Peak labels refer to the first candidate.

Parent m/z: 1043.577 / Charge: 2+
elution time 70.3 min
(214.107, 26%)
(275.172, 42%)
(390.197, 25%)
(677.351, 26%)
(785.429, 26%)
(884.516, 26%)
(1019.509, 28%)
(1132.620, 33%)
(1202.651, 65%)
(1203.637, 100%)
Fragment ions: {"275.172": "y2", "390.197": "y3", "677.351": "y6", "785.429": "b7", "884.516": "b8", "1202.651": "y11"}
Rank 1: KLTAEELVALNVQSTVDQK
Estimated confidence: fairly high
Chemical formula: C90H156N24O32 | Calculated monoisotopic mass: 2085.1317 Da | Matched intensity: 53% | Bond coverage: 5 of 18 | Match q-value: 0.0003 | Protein match: Glycine/betaine ABC transporter permease (MLI01_00620, A0A4Y4B4G6) | Position in protein: 270-288 | Observed mass: 2085.139 Da

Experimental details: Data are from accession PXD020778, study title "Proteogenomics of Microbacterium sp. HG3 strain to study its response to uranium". Biological source: Microbacterium sp. Recorded for this sample: strain: HG3. Digestion: trypsin. The instrument used was Q Exactive HF.